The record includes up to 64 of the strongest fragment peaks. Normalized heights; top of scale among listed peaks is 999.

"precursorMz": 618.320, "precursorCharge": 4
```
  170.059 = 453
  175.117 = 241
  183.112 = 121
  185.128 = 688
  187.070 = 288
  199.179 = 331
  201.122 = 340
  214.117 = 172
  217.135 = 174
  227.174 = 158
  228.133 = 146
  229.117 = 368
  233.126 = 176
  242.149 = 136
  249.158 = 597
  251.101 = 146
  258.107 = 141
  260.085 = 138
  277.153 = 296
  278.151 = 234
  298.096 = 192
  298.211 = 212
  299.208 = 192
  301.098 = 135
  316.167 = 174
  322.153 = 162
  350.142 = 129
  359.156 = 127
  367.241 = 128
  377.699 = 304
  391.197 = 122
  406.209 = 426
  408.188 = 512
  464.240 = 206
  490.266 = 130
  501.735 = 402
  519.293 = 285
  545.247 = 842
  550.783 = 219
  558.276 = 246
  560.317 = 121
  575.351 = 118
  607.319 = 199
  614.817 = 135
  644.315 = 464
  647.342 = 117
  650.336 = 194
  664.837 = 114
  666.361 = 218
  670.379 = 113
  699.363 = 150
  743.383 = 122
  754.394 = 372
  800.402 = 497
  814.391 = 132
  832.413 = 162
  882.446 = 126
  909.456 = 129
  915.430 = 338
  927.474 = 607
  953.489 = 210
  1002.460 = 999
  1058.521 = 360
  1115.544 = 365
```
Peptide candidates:
1) LDLKAEQEMLALLSDGVVHC[Carbamidomethyl]TK - very high, 99%
Mods: carbamidomethylation on C20
Elemental formula: C106H180N28O35S2
Monoisotopic mass: 2469.2607 Da
Intensity explained: 56%
Cleavages seen: 14 of 21
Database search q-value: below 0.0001
From protein: Bacterioferritin (bfrB, A0A0K2G8K8)
Position in protein: 89-110
Taxon: Nitrospira moscoviensis
Observed mass: 2469.251 Da
Residues the ladder does not order: L1-D2, L3-E6, Q7-E8, C20-K22
Ion assignments: 408.19 (y3 +C[Carbamidomethyl]TK) | 545.25 (y4 +H) | 644.32 (y5 +V) | 743.38 (y6 +V) | 800.40 (y7 +G) | 915.43 (y8 +D) | 1002.46 (y9 +S) | 501.74 (y9++) | 1115.54 (y10 +L) | 558.28 (y10++) | 614.82 (y11++ +L) | 650.34 (y12++ +A) | 229.12 (b2 +LD) | 670.38 (b6) | 927.47 (b8 +QE) | 464.24 (b8++) | 1058.52 (b9 +M) | 909.46 (b8-H2O) | 201.12 (a2) | 185.13 (int LA) | 199.18 (int LL-CO) | 227.17 (int LL) | 258.11 (int EQ) | 260.09 (int SDG) | 298.10 (int HC[Carbamidomethyl]) | 298.21 (int LAL) | 316.17 (int MLA) | 359.16 (int SDGV)

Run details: The sample analysed here came from Nitrospira moscoviensis. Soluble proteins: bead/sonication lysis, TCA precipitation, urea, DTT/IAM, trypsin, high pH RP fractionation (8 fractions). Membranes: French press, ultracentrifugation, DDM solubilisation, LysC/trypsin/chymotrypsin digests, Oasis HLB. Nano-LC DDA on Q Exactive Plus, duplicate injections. Sample conditions: run type: fraction series; strain: M-1; genome: NZ_CP011801.1; material: cells; medium: NOB mineral salts medium with nitrite; setting: membrane bioreactor, steady state; extract: soluble protein fraction, high pH reversed-phase fractionated; fraction: high pH fraction 6. The digesting enzyme was trypsin.